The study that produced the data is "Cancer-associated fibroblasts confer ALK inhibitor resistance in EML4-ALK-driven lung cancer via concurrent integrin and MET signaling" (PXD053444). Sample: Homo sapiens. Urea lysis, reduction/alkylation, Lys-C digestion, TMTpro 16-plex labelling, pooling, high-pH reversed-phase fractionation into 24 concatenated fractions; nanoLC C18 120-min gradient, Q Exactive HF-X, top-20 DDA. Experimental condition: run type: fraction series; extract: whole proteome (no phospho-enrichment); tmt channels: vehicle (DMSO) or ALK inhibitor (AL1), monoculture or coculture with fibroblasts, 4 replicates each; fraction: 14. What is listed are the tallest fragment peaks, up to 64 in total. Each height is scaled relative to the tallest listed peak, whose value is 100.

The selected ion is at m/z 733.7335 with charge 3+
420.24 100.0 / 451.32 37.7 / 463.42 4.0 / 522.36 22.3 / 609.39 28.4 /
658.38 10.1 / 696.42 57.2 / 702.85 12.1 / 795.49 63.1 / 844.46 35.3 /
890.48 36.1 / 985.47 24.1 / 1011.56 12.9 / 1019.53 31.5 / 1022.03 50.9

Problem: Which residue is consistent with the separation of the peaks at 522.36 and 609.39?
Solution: gap=87.03; residue=serine (S); residue mass=87.03

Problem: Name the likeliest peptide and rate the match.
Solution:
* (tmtpro)-DVRWPTETDVSSAK(tmtpro), 99%

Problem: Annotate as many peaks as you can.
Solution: 451.32 [y1], 522.36 [y2], 609.39 [y3], 696.42 [y4], 795.49 [y5], 1011.56 [y7], 890.48 [y13^2], 420.24 [b1], 702.85 [b9^2], 658.38 [b3-NH3], 844.46 [b4-NH3]

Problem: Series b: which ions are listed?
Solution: b1 and b9.

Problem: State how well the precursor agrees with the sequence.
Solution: m/z (calc) = 733.7349; error = -1.9 ppm.